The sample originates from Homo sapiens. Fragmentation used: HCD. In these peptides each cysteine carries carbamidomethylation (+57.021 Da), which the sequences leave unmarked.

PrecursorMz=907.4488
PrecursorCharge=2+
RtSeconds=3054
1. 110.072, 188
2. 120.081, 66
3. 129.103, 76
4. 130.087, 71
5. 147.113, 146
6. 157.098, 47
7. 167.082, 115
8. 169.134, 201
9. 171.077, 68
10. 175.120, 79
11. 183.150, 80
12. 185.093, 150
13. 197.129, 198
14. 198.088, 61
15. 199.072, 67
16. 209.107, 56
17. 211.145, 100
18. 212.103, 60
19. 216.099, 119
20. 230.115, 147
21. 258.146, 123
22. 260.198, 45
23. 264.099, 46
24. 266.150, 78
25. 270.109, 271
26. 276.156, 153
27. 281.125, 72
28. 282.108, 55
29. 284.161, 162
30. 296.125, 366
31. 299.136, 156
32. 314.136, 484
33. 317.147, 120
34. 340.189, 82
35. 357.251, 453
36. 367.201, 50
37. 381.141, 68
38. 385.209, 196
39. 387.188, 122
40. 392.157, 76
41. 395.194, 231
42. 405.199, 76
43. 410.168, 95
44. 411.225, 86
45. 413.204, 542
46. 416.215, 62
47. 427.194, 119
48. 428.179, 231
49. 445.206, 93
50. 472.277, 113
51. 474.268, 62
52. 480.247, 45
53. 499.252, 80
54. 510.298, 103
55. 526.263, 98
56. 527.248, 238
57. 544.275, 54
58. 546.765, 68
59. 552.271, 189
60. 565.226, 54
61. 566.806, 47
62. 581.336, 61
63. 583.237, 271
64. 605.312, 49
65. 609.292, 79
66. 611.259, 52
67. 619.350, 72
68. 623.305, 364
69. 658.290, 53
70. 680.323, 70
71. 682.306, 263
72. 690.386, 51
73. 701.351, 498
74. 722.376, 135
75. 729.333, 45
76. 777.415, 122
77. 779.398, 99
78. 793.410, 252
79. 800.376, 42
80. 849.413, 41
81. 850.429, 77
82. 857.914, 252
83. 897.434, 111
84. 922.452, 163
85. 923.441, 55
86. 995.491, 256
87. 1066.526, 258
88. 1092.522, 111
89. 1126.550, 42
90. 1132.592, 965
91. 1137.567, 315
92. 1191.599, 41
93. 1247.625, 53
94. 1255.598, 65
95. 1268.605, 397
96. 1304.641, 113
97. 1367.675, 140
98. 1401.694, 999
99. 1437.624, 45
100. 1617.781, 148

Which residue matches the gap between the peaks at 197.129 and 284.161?
Delta = 87.032; match: serine (S) (residue mass 87.032).

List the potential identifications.
1) VPSEPGDPLEAVAFEEK | 99%

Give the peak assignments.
[(120.081, "Imm-F"), (129.103, "y1-H2O"), (130.087, "y1-NH3"), (147.113, "y1"), (157.098, "int PS-CO"), (167.082, "int PS-H2O"), (169.134, "a2"), (183.150, "int PL-CO"), (185.093, "int PS"), (197.129, "b2"), (211.145, "int PL"), (258.146, "y2-H2O"), (266.150, "b3-H2O"), (270.109, "int PGD"), (276.156, "y2"), (284.161, "b3"), (296.125, "int PSE-H2O"), (314.136, "int PSE"), (340.189, "int PLE"), (385.209, "a4"), (387.188, "y3-H2O"), (395.194, "b4-H2O"), (405.199, "y3"), (411.225, "int PLEA"), (413.204, "b4"), (480.247, "int PGDPL"), (552.271, "y4"), (581.336, "int PLEAVA"), (583.237, "int PSEPGD"), (609.292, "int PGDPLE"), (623.305, "y5"), (682.306, "b7"), (701.351, "y13(2+)"), (722.376, "y6"), (793.410, "y7"), (800.376, "y15-H2O(2+)"), (857.914, "y16(2+)"), (922.452, "y8"), (1092.522, "b11"), (1132.592, "y10"), (1191.599, "b12"), (1247.625, "y11"), (1304.641, "y12"), (1401.694, "y13"), (1617.781, "y15")]